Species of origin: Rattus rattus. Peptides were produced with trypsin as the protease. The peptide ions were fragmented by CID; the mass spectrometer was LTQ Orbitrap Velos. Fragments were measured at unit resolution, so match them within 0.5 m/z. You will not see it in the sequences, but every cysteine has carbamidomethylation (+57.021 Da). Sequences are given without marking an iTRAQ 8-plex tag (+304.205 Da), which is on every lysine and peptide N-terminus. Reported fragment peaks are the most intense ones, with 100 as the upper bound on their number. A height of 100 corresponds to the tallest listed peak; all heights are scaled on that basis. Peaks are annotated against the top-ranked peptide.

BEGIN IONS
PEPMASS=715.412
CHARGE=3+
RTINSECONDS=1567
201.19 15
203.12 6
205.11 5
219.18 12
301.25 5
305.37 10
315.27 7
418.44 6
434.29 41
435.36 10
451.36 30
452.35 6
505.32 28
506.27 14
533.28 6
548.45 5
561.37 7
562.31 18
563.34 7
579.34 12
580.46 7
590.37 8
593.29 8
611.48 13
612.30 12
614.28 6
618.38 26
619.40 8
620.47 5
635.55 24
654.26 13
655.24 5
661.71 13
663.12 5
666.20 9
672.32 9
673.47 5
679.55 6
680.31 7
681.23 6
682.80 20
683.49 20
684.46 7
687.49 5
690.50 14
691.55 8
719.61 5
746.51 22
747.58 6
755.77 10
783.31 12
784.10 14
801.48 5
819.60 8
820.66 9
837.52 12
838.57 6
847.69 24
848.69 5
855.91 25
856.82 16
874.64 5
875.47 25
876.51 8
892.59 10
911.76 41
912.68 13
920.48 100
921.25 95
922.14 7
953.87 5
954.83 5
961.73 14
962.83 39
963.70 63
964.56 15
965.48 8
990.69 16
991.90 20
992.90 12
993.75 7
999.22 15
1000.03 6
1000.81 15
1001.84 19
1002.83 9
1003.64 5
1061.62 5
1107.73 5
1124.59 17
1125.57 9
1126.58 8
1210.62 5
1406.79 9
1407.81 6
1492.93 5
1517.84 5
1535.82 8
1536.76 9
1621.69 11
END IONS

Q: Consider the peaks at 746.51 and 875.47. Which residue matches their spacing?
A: The two peaks differ by 128.96; this matches glutamate (E), residue mass 129.04.

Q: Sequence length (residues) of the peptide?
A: Length: 10 residues.

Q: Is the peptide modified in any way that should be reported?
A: The answer is no.

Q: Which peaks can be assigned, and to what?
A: {"y1 +K": 451.36, "y2 +Q": 579.34, "y4 +EE": 837.52, "y5 2+ +K": 635.55, "y8 2+ +LQE": 820.66, "y9 2+ +A": 855.91, "b1 +E": 434.29, "b2 +A": 505.32, "b3 +L": 618.38, "b4 +Q": 746.51, "b5 +E": 875.47, "b6 2+ +K": 654.26, "b8 2+ +EE": 783.31, "b9 2+ +Q": 847.69, "y2-H2O": 561.37, "y2-NH3": 562.31, "y3-H2O": 690.50, "a3": 590.37, "b1 13C": 435.36, "y1 13C": 452.35, "y2-NH3 13C": 563.34, "b3 13C": 619.40, "y3-H2O 13C": 691.55, "b4 13C": 747.58, "b5 13C": 876.51}

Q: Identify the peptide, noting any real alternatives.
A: EALQEKEEQK
P(correct): 99%

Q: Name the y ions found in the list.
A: y1, y2, y4, y5, y8 and y9.

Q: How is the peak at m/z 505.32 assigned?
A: Peak m/z 505.32 -> b2: the first 2 residues (EA), charge 1+.